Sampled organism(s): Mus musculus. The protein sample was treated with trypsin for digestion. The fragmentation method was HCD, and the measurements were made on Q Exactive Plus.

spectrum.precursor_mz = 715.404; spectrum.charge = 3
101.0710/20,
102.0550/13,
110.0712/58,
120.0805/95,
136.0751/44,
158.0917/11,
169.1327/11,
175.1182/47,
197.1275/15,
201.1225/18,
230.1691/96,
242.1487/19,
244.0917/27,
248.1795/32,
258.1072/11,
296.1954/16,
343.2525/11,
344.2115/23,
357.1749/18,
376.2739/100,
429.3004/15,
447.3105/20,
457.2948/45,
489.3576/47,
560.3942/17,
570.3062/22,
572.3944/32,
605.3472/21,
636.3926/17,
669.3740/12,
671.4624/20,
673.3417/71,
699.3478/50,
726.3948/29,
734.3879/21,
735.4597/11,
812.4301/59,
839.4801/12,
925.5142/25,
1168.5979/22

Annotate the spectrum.
y1 +K[TMT6plex] (376.2739) | y2 +L (489.3576) | y3 +M[Oxidation] (636.3926) | y4 +V (735.4597) | b4 (570.3062) | b5 +E (699.3478) | b6 +L (812.4301) | b7 +L (925.5142) | b9 +QD (1168.5979) | y3-CH4SO (572.3944) | y4-CH4SO (671.4624) | AGD internal (244.0917) | LQD internal (357.1749) | imm. Q (101.0710) | imm. E (102.0550) | cleaved tag (230.1691)

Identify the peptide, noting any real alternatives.
- [TMT6plex]-PAGDELLQDIQVM[Oxidation]LK[TMT6plex], very high, 99%